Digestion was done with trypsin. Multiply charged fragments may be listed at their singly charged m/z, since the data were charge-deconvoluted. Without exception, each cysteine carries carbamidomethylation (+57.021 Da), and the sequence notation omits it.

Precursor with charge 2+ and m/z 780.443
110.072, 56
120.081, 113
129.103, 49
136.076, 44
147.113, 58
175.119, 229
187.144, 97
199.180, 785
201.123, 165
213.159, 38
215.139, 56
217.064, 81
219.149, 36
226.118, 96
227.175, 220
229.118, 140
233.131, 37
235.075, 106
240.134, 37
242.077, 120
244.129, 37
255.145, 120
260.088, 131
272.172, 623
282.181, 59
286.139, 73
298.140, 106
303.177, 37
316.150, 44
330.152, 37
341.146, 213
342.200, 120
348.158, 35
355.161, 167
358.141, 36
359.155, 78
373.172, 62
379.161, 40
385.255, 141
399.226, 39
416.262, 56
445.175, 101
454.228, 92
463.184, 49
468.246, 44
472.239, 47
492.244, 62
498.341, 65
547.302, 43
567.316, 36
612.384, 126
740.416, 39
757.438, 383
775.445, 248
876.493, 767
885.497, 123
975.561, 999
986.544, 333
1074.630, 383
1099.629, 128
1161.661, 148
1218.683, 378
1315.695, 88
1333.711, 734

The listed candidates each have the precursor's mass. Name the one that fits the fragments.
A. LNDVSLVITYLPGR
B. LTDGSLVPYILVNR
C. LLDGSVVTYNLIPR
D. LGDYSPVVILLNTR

C; LLDGSVVTYNLIPR. Counting the matched b and y ions gives 1 for A, 2 for B, 15 for C and 2 for D.

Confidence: 99%
Peak labels:
| m/z | ion |
|---|---|
| 175.12 | y1 |
| 272.17 | y2 |
| 385.26 | y3 |
| 498.34 | y4 |
| 612.38 | y5 |
| 775.45 | y6 |
| 876.49 | y7 |
| 975.56 | y8 |
| 1074.63 | y9 |
| 1161.66 | y10 |
| 1218.68 | y11 |
| 1333.71 | y12 |
| 227.18 | b2 |
| 342.20 | b3 |
| 399.23 | b4 |
| 255.15 | y2-NH3 |
| 1315.70 | y12-H2O |
| 468.25 | b5-H2O |
| 567.32 | b6-H2O |
| 199.18 | a2 |
| 201.12 | VT internal |
| 226.12 | GSV-H2O internal |
| 229.12 | LD internal |
| 242.08 | DGS-H2O internal |
| 244.13 | GSV internal |
| 260.09 | DGS internal |
| 286.14 | LDG internal |
| 359.16 | DGSV internal |
| 373.17 | LDGS internal |
| 379.16 | TYN internal |
| 492.24 | TYNL internal |
| 136.08 | Imm-Y |